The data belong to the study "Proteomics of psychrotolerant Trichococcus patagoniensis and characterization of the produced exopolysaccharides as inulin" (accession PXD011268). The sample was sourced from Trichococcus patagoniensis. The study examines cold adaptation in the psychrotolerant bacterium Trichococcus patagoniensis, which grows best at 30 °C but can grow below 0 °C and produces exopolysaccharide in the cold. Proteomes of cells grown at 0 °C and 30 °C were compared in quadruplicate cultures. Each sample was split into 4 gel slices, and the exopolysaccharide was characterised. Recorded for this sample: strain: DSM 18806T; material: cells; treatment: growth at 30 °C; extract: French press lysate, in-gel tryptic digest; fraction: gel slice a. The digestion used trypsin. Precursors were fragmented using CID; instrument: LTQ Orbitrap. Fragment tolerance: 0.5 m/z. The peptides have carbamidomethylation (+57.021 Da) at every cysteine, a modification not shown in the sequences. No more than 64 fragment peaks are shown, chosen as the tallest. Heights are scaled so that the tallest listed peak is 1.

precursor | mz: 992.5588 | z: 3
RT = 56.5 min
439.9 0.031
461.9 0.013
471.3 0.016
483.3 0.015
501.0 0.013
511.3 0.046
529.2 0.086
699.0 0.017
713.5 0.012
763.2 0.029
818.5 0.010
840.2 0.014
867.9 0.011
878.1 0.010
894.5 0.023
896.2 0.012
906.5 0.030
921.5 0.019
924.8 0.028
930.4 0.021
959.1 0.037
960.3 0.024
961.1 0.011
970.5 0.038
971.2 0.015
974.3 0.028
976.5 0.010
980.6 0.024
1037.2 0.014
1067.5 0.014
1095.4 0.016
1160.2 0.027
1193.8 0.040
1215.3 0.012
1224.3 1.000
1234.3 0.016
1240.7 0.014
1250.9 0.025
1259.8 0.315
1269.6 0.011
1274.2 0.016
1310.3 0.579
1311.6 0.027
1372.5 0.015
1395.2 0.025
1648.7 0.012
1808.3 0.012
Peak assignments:
439.9  b5-H2O
511.3  b6-H2O
529.2  b6
763.2  y15^2
930.4  y27^3
1224.3  y23^2
1259.8  y24^2
1310.3  y25^2
1395.2  y27^2
Top candidate: DAGLTAPEIDEIILVGGSTRIPAVIEAVR
Match confidence: probable, 90%
Elemental formula: C131H223N35O43
Precursor error: +6.9 ppm
Share of listed intensity explained: 75%
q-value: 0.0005
Taxon: Trichococcus patagoniensis
Measured neutral mass: 2974.655 Da
Order taken from the database: D1-A2, G3-L4, P7-L14, V15-R29